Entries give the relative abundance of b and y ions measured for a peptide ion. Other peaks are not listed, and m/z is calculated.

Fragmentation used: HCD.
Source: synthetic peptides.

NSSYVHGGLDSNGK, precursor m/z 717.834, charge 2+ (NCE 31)
	1320.618   4 y13
	1288.555   67 b13
	1233.586   55 y12
	1231.534   46 b12
	1146.554   91 y11
	1117.491   39 b11
	1030.459   135 b10
	983.490   270 y10
	915.432   49 b9
	884.422   999 y9
	802.348   65 b8
	747.363   629 y8
	745.326   66 b7
	690.342   196 y7
	688.305   155 b6
	660.813   132 y13++
	644.781   16 b13++
	633.320   40 y6
	617.297   123 y12++
	616.271   5 b12++
	573.781   58 y11++
	559.249   14 b11++
	551.246   138 b5
	520.236   108 y5
	492.249   46 y10++
	452.178   133 b4
	442.715   365 y9++
	405.209   313 y4
	318.177   67 y3
	289.114   188 b3
	204.134   252 y2
	202.082   545 b2
	147.113   160 y1

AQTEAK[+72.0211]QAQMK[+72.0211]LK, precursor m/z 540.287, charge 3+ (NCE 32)
	1159.541   26 b10
	1118.624   42 y8
	1028.501   7 b9
	918.508   287 y7
	900.442   70 b8
	829.405   221 b7
	790.449   700 y6
	719.412   681 y5
	710.379   39 y11++
	680.332   38 b11++
	591.353   618 y4
	559.816   97 y8++
	514.754   8 b9++
	501.230   589 b5
	460.313   467 y3
	430.193   208 b4
	415.206   58 b7++
	395.728   17 y6++
	351.177   164 b6++
	301.151   125 b3
	260.197   320 y2
	200.103   999 b2
	147.113   555 y1

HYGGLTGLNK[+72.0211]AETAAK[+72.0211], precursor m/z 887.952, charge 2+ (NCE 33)
	1637.838   241 y15
	1474.775   759 y14
	1417.753   65 y13
	1247.648   344 y11
	1184.606   328 b11
	1146.600   231 y10
	1113.569   179 b10
	976.495   253 y8
	913.453   165 b9
	862.452   139 y7
	799.410   188 b8
	686.326   95 b7
	662.336   234 y6
	629.304   122 b6
	591.298   173 y5
	557.288   388 b10++
	528.257   204 b5
	415.172   70 b4
	358.151   80 b3
	301.130   938 b2
	110.071   999 imm(H)

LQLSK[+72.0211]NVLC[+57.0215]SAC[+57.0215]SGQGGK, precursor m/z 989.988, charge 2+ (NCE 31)
	1832.863   2 b17
	1533.740   10 b13
	1337.594   180 y13
	1128.608   1 b9
	968.578   17 b8
	933.446   1 y17++
	869.417   1 y16++
	855.493   100 b7
	767.374   4 b13++
	764.336   2 y8
	756.425   56 b6
	642.382   44 b5
	612.279   3 y12++
	564.808   19 b9++
	533.268   233 y6
	446.236   167 y5
	442.266   63 b4
	389.214   72 y4
	355.234   185 b3
	261.156   265 y3
	242.150   999 b2
	204.134   61 y2
	147.113   89 y1

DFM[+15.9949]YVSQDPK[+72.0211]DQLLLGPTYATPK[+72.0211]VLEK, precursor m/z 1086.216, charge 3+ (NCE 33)
	1601.915   49 y14
	1542.642   33 b12
	1488.831   192 y13
	1375.747   572 y12
	1318.725   427 y11
	1221.672   132 y10
	1120.625   252 y9
	1002.387   68 b8
	957.562   327 y8
	887.360   27 b7
	886.524   370 y7
	785.477   999 y6
	759.302   60 b6
	688.424   27 y5
	688.377   22 y12++
	672.270   316 b5
	659.866   87 y11++
	573.201   473 b4
	488.308   145 y4
	410.138   901 b3
	393.242   13 y6++
	389.239   157 y3
	276.155   65 y2
	263.103   53 b2
	147.113   88 y1

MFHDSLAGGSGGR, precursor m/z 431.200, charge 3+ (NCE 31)
	1003.430   4 b10
	916.398   7 b9
	876.417   15 y10
	859.377   4 b8
	802.355   57 b7
	761.390   11 y9
	731.318   167 b6
	674.358   53 y8
	618.234   148 b5
	580.776   25 y12++
	561.274   281 y7
	531.202   92 b4
	507.242   21 y11++
	490.237   999 y6
	458.703   8 b9++
	433.215   380 y5
	416.175   94 b3
	376.194   280 y4
	366.163   12 b6++
	309.621   27 b5++
	289.162   275 y3
	281.141   38 y7++
	279.116   14 b2
	266.105   12 b4++
	245.622   13 y6++
	232.140   53 y2
	217.111   56 y5++
	188.601   88 y4++
	175.119   225 y1
	145.085   9 y3++

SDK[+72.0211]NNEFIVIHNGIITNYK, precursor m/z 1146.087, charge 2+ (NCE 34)
	1271.711   578 y11
	1172.642   328 y10
	1059.558   933 y9
	922.499   840 y8
	808.456   377 y7
	760.311   498 b6
	638.351   439 y5
	631.268   359 b5
	525.267   609 y4
	424.219   309 y3
	403.182   999 b3
	310.176   653 y2
	147.113   516 y1

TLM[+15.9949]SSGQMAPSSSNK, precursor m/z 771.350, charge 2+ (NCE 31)
	1327.562   51 y13
	1281.545   5 b13
	1180.526   383 y12
	1093.494   201 y11
	1006.462   311 y10
	949.441   97 y9
	923.396   30 b9
	852.359   9 b8
	821.382   207 y8
	721.319   48 b7
	690.342   352 y7
	664.284   22 y13++
	619.305   999 y6
	536.238   36 b5
	522.252   44 y5
	449.206   36 b4
	435.220   120 y4
	362.174   103 b3
	348.188   120 y3
	261.156   72 y2
	215.139   202 b2
	147.113   80 y1

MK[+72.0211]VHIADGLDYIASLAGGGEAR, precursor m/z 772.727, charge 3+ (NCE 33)
	1428.719   70 b12
	1315.635   537 b11
	1152.572   739 b10
	1037.545   105 b9
	1001.537   132 y11
	924.461   110 b8
	888.453   703 y10
	867.439   68 b7
	817.416   528 y9
	730.384   203 y8
	658.321   119 b11++
	617.300   999 y7
	576.790   516 b10++
	568.291   109 b4
	546.263   943 y6
	501.272   66 y11++
	489.242   161 y5
	462.734   70 b8++
	432.220   65 y4
	309.154   58 y7++
	246.156   163 y2
	175.119   370 y1

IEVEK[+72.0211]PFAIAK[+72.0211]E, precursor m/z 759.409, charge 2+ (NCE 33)
	1170.641   61 b10
	1099.603   85 b9
	1047.572   11 y8
	986.519   246 b8
	915.482   121 b7
	847.456   183 y7
	768.414   43 b6
	671.361   238 b5
	603.335   17 y5
	532.298   80 y4
	493.763   31 b8++
	471.245   135 b4
	458.245   32 b7++
	419.214   275 y3
	384.711   14 b6++
	348.177   999 y2
	342.202   161 b3
	243.134   358 b2
	148.060   151 y1

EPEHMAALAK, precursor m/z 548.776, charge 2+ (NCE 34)
	950.440   362 b9
	879.403   949 b8
	766.319   999 b7
	695.282   505 b6
	604.349   163 y6
	440.205   68 b8++
	218.150   130 y2
	147.113   552 y1

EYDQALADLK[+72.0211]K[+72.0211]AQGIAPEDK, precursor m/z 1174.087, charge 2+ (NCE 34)
	1627.854   133 y14
	1556.817   139 y13
	1128.589   186 y10
	928.473   271 y9
	857.436   68 y8
	729.378   252 y7
	672.356   53 y6
	607.236   172 b5
	559.272   632 y5
	536.199   48 b4
	488.235   999 y4
	391.182   47 y3
	262.140   391 y2
	147.113   107 y1